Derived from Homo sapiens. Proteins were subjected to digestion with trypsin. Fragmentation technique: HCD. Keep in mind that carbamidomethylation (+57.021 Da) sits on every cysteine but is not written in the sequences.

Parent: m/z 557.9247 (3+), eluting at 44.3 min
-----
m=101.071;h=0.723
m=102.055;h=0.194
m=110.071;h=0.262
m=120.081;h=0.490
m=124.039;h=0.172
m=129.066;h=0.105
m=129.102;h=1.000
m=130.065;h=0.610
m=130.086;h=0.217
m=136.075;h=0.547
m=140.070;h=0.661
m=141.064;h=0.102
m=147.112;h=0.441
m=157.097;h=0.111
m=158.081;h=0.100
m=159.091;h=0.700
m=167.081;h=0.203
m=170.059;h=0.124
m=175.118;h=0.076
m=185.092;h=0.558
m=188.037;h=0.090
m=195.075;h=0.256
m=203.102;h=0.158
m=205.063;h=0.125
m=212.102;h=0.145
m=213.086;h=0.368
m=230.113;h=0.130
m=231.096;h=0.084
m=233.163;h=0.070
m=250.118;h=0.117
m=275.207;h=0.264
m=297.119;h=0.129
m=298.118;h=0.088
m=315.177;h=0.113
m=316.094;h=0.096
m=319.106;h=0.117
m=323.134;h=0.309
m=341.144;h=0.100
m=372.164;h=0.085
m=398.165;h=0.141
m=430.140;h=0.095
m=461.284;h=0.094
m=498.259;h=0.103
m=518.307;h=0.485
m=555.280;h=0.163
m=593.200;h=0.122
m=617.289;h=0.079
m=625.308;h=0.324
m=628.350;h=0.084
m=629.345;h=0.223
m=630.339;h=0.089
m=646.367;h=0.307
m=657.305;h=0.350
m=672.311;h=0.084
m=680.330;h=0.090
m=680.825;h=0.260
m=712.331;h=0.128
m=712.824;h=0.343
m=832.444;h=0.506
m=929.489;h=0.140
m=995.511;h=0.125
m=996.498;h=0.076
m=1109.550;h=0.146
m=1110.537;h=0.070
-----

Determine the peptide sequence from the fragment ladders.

The neutral mass of the precursor (m/z 557.9247, 3+) is 1670.752 Da.

y-ion series, C-terminus onward, starting at 19.018 (water plus a proton):
y1 147.112: +128.094 = K
y2 275.207: +128.095 = K
y3 461.284: +186.077 = W
y4 518.307: +57.023 = G
y5 646.367: +128.060 = Q
y6 832.444: +186.077 = W
y7 995.511: +163.067 = Y
y8 1109.550: +114.039 = N
Mass difference, last y ion to MH+: 562.21 = a gap, not read here

Result: [562.21]NYWQGWKK, incomplete where a mass is shown.

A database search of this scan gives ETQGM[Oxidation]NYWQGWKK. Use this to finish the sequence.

The gap of 562.21 is ETQGM[Oxidation], calculated 562.206.
Calculated mass 1670.751 Da; observed 1670.752 Da.

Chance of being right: 99%
Peak assignments: immonium Q = 101.071 | a1+ = 102.055 | y1-H2O+ = 129.102 | y1-NH3+ = 130.086 | immonium Y = 136.075 | y1+ = 147.112 | immonium W = 159.091 | a2+ = 203.102 | int GM[Oxidation] = 205.063 | int TQ-H2O = 212.102 | b2-H2O+ = 213.086 | int TQ = 230.113 | b2+ = 231.096 | y2+ = 275.207 | y5-NH3++ = 315.177 | int GM[Oxidation]N = 319.106 | b3-H2O+ = 341.144 | int WQG = 372.164 | b4-H2O+ = 398.165 | y3+ = 461.284 | y7++ = 498.259 | y4+ = 518.307 | y8++ = 555.280 | y10-CH4SO++ = 625.308 | y5-NH3+ = 629.345 | y5+ = 646.367 | y10++ = 657.305 | y11-NH3++ = 712.824 | y6+ = 832.444 | y7+ = 995.511 | y8+ = 1109.550